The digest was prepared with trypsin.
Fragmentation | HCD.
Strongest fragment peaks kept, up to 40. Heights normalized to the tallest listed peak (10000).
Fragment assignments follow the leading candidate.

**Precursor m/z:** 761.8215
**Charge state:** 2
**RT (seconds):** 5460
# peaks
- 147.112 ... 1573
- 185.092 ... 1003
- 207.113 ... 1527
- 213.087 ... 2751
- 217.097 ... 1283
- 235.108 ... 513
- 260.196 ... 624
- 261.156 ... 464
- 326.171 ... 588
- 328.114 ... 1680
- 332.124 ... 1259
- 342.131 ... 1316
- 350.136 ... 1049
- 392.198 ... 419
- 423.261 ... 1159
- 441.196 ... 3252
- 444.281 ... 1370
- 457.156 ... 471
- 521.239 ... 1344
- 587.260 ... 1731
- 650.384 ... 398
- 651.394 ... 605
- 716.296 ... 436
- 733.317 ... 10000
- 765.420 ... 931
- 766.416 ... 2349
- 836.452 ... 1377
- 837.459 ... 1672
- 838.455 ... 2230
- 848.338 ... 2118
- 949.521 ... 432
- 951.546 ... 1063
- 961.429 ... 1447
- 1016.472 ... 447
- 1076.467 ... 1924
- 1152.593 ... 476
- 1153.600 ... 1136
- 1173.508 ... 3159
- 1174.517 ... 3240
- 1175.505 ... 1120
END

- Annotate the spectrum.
  147.112,y1
261.156,y2
392.198,y3
521.239,y4
733.317,y6
848.338,y7
961.429,y8
1076.467,y9
1173.508,y10
587.260,y10²⁺
235.108,b2
350.136,b3
716.296,y6-NH3
217.097,b2-H2O
332.124,b3-H2O
207.113,a2
185.092,internal DP-CO
213.087,internal DP
326.171,internal PDL
328.114,internal DPD
342.131,internal PDE
441.196,internal DPDL
457.156,internal DPDE
1174.517,y10 13C

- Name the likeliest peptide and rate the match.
  FSDPDLDPDEMNK
Confidence in the match: 99%
Not ruled out: none

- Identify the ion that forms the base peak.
  The peak at m/z 733.317 belongs to y6, i.e. the last 6 residues (PDEMNK), charge 1+.

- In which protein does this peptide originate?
  Energy-dependent translational throttle protein EttA (ettA, A0A1Z3NA05, Bdellovibrio bacteriovorus), residues 112 to 124.

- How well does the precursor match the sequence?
  Theoretical m/z = 761.8219, thus error = -0.6 ppm.

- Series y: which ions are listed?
  y1, y2, y3, y4, y6, y7, y8, y9 and y10.